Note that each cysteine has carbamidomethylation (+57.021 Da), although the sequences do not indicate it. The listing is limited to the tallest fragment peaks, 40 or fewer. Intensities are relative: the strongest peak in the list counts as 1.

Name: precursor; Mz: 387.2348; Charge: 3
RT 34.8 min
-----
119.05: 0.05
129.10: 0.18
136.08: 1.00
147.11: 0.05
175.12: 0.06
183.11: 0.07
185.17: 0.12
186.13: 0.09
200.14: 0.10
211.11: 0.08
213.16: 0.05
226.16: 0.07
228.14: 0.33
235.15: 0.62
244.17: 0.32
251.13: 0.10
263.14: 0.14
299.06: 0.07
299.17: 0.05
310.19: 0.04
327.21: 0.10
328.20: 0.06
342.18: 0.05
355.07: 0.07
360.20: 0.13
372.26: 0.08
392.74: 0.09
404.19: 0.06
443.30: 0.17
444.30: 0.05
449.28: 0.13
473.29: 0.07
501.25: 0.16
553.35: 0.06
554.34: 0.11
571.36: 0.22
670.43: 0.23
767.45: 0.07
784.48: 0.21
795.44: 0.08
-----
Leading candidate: YVLNVQAKPK
P(correct): 0.99
Molecular formula: C54H90N14O14
Precursor error: +5.6 ppm
Species: Homo sapiens
Identified fragments:
-----
119.05: 0.05 unknown
129.10: 0.18 y1-H2O
136.08: 1.00 immonium Y
147.11: 0.05 y1
175.12: 0.06 unknown
183.11: 0.07 unknown
185.17: 0.12 VL-CO internal
186.13: 0.09 unknown
200.14: 0.10 AK internal
211.11: 0.08 unknown
213.16: 0.05 VL internal
226.16: 0.07 y2-H2O
228.14: 0.33 LN internal
235.15: 0.62 a2
244.17: 0.32 y2
251.13: 0.10 unknown
263.14: 0.14 b2
299.06: 0.07 unknown
299.17: 0.05 VQA internal
310.19: 0.04 unknown
327.21: 0.10 y6-NH3^2
328.20: 0.06 QAK internal
342.18: 0.05 NVQ internal
355.07: 0.07 unknown
360.20: 0.13 unknown
372.26: 0.08 y3
392.74: 0.09 y7^2
404.19: 0.06 unknown
443.30: 0.17 y4
444.30: 0.05 unknown
449.28: 0.13 y8^2
473.29: 0.07 unknown
501.25: 0.16 unknown
553.35: 0.06 unknown
554.34: 0.11 y5-NH3
571.36: 0.22 y5
670.43: 0.23 y6
767.45: 0.07 y7-NH3
784.48: 0.21 y7
795.44: 0.08 unknown
-----

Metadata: Species of origin: Homo sapiens. Precursor fragmentation: HCD.